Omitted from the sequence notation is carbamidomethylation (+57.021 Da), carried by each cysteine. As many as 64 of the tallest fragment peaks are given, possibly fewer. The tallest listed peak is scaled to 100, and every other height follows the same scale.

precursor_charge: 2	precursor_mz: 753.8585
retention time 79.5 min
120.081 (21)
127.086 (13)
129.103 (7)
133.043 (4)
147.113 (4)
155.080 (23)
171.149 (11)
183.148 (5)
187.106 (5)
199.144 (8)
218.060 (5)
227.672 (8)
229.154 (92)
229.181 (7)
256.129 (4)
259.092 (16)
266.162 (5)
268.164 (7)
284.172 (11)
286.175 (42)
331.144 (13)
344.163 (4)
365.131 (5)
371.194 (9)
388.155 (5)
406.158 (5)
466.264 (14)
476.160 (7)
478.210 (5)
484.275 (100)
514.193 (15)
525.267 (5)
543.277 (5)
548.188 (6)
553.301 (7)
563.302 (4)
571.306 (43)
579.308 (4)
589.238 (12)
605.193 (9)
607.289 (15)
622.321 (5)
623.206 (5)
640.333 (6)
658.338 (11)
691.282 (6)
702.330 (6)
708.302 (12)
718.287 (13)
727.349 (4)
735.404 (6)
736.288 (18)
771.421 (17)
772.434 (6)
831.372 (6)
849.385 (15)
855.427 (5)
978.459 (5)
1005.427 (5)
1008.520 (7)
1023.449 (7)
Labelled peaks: 120.081 [Imm-F]; 127.086 [GP-CO internal]; 133.043 [Imm-C(cam)]; 155.080 [GP internal]; 218.060 [CG internal]; 229.154 [y2]; 256.129 [PTG internal]; 259.092 [b2]; 268.164 [y3-H2O]; 286.175 [y3]; 331.144 [CGL internal]; 388.155 [b3-H2O]; 406.158 [b3]; 466.264 [y5-H2O]; 478.210 [FCGL internal]; 484.275 [y5]; 548.188 [b4-H2O]; 553.301 [y6-H2O]; 571.306 [y6]; 605.193 [b5-H2O]; 623.206 [b5]; 640.333 [y7-H2O]; 658.338 [y7]; 708.302 [a6]; 718.287 [b6-H2O]; 736.288 [b6]; 771.421 [y8]; 831.372 [b7-H2O]; 849.385 [b7]; 1005.427 [b9-H2O]; 1023.449 [b9]
Peptide candidates: {"EEFCGLLSSPTGPL": "99%"}
Theoretical neutral mass: 1505.7072 Da; Precursor mass error: -3.1 ppm; Bonds covered: 9 of 13; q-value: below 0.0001; Organism: Homo sapiens; Measured neutral mass: 1505.702 Da

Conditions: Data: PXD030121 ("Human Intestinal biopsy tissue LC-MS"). This one is from Homo sapiens. Sample details: material: colon biopsy tissue; clinical group: severe ulcerative colitis; treatment: none (no infliximab history). Digestion enzyme: trypsin. The instrument was Orbitrap Exploris 480, and the fragmentation method was HCD.